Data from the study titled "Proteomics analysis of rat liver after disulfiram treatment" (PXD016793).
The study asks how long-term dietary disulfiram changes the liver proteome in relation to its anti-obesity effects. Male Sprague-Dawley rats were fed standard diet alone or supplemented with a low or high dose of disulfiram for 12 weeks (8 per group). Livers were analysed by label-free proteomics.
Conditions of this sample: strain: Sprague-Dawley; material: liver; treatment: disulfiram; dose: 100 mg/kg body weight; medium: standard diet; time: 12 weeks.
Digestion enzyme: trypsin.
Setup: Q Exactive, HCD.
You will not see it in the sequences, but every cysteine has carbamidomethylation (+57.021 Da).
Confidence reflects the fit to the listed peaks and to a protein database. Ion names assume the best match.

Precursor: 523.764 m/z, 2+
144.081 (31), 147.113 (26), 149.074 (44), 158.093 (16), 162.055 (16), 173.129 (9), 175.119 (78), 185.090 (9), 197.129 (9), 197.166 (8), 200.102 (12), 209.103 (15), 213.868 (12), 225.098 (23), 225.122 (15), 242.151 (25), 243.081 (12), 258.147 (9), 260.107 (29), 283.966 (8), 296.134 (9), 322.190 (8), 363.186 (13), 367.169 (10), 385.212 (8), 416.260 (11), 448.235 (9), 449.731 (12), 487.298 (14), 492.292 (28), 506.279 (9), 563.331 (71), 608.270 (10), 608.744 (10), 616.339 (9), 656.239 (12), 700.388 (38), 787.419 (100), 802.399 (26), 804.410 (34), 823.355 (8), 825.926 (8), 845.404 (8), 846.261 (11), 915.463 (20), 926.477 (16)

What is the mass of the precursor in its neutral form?
1045.513 Da, which is the difference m/z − 1.00728 multiplied by 2.

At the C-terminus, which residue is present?
Arginine (R)

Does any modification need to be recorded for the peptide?
No modification to report.

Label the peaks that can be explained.
175.119 [y1+] | 322.190 [y2+] | 492.292 [y4+] | 563.331 [y5+] | 700.388 [y6+] | 787.419 [y7+] | 260.107 [b2+] | 158.093 [y1-NH3+] | 385.212 [y7-H2O++] | 449.731 [y8-NH3++] | 243.081 [b2-NH3+] | 209.103 [internal-HA] | 225.098 [internal-SH] | 242.151 [internal-AAV] | 296.134 [internal-SHA] | 367.169 [internal-SHAA]

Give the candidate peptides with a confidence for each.
MQSHAAVFR
Posterior probability: 0.99

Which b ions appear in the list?
b2.